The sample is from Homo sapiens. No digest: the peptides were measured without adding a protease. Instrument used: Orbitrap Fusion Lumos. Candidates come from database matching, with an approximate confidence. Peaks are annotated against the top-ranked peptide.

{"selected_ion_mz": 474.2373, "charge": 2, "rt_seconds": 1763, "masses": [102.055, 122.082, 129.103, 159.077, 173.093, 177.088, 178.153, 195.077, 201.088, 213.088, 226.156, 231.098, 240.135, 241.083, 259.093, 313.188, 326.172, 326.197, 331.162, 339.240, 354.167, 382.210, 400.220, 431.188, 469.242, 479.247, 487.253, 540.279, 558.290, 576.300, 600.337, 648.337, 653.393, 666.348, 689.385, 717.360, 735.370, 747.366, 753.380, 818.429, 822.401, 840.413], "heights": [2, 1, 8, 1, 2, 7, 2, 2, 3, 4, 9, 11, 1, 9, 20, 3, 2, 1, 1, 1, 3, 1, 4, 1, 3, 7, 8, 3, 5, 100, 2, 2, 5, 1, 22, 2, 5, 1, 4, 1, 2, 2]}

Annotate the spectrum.
y2 +SA: 177.088
y5 +KSS: 479.247
y6 +P: 576.300
y7 +L: 689.385
y8 +E: 818.429
b2 +EE: 259.093
y2-H2O: 159.077
y6-H2O: 558.290
b2-H2O: 241.083
b3-H2O: 354.167
b6-H2O: 666.348
b7-H2O: 753.380
b8-H2O: 840.413
a1: 102.055
a2: 231.098
int PK: 226.156
int PKS: 313.188
int LPK: 339.240
int PKSS: 400.220
int PKSSS: 487.253

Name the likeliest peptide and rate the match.
EELPKSSSA (prob. 0.99)

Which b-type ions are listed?
b2.

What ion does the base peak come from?
The ion y6 gives the peak at m/z 576.300; it corresponds to the last 6 residues (PKSSSA), charge 1+.

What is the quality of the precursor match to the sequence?
By calculation the m/z is 474.2376, which means an error of -0.7 ppm.